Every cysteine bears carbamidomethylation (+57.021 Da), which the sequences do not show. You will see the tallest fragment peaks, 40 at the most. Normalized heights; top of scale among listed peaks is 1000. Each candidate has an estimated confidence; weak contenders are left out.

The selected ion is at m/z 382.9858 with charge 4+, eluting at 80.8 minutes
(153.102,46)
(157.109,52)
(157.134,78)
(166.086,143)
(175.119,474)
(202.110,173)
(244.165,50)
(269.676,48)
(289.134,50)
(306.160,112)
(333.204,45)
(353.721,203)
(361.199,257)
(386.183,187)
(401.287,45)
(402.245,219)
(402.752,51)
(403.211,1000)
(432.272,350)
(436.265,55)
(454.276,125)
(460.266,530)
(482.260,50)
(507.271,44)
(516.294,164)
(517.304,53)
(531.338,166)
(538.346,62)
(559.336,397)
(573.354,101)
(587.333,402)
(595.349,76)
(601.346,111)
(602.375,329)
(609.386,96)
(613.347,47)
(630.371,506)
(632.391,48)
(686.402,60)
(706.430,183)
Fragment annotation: 175.119 y1 +R | 401.287 y3 +LI | 538.346 y4 +H | 269.676 y4²⁺ | 609.386 y5 +A | 706.430 y6 +P | 353.721 y6²⁺ | 402.245 y7²⁺ +P | 613.347 b5 | 157.109 y1-H2O | 482.260 b4-H2O | 595.349 b5-H2O
First choice: ELKELLPPAHLIR
Certainty: 99%
Mods: none; Molecular formula: C71H121N19O18; Bond coverage: 7 of 12; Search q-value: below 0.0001; Protein: Phospho-2-dehydro-3-deoxyheptonate aldolase (aroG, Q1LPQ1); Stretches of unproven order: E1-L5
Likely interfering peptide: RGFVVALPMR/3 at m/z 382.56, with 306.160 y2 | 361.199 b3 | 403.211 y3 | 460.266 b4 | 516.294 y4 | 559.336 b5 | 587.333 y5 | 630.371 b6 | 686.402 y6

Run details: Organism(s): Cupriavidus metallidurans CH34. Sample conditions: medium: Tris-buffered mineral salt medium with sodium gluconate. Proteins were digested with trypsin. Precursors were fragmented using HCD; instrument: Orbitrap Exploris 480.